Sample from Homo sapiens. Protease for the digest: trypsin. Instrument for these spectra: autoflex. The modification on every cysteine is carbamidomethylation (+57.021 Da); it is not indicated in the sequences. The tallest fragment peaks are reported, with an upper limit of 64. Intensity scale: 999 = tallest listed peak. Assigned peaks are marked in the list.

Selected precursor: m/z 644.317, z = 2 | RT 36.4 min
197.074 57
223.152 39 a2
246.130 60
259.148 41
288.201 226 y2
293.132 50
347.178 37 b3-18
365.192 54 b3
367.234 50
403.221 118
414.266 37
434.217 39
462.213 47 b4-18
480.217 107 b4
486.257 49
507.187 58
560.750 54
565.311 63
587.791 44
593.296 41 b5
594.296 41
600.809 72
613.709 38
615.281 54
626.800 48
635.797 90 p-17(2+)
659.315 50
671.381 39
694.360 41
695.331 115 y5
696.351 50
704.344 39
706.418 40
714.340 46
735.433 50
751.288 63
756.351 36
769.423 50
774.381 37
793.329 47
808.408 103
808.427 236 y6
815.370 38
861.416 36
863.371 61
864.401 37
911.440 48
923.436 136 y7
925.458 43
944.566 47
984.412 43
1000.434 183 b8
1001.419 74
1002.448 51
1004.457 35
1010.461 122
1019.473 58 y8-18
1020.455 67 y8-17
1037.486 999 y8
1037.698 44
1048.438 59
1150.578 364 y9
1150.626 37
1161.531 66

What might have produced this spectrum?
HINDLYEDLR [99%]

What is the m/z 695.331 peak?
The annotation at m/z 695.331 is y5, which stands for the last 5 residues (YEDLR), charge 1+.

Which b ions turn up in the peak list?
b3, b4, b5 and b8.

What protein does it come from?
Microtubule-actin cross-linking factor 1, isoforms 1/2/3/4/5 (MACF1, Q9UPN3), residues 98 to 107.

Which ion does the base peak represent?
The ion y8 accounts for m/z 1037.486: the last 8 residues (NDLYEDLR), charge 1+.